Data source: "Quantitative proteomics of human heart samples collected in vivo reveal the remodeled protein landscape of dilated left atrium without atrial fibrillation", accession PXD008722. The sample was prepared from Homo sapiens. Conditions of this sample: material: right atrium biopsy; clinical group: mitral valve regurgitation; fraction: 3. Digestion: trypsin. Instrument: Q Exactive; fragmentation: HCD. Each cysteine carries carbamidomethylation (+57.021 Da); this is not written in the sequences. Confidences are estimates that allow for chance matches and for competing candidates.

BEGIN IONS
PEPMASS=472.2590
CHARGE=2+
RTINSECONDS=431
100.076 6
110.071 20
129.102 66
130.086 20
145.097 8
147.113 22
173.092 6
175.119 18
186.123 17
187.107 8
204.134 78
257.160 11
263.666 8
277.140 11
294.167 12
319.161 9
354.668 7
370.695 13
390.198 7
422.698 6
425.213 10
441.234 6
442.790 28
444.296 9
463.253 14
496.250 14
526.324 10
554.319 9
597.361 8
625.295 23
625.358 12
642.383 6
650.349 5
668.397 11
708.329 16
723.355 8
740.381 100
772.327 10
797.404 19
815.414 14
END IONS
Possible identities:
* HRFIADGK (prob. 99%)
Mods: none
Chemical formula: C42H66N14O11
Calculated monoisotopic mass: 942.5035 Da
Precursor mass error: -0.1 ppm
Share of listed intensity explained: 69%
Bonds covered: 6 of 7
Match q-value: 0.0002
Taxon: Homo sapiens
Annotation:
| m/z | ion |
|---|---|
| 110.071 | imm(H) |
| 129.102 | y1-H2O |
| 130.086 | y1-NH3 |
| 147.113 | y1 |
| 186.123 | y2-H2O |
| 187.107 | y2-NH3 |
| 204.134 | y2 |
| 277.140 | b2-NH3 |
| 294.167 | b2 |
| 319.161 | y3 |
| 370.695 | b6(2+) |
| 390.198 | y4 |
| 441.234 | b3 |
| 463.253 | prec-H2O(2+) |
| 526.324 | a4 |
| 554.319 | b4 |
| 597.361 | a5 |
| 625.358 | b5 |
| 650.349 | y6 |
| 723.355 | b6-NH3 |
| 740.381 | b6 |
| 797.404 | b7 |
Probably co-isolated: ATM(ox)EAYSR, 2+, precursor 472.71. Ions: b2 173.092, y1 175.119, y3 425.213, y4 496.250, y5 625.295, y6 772.327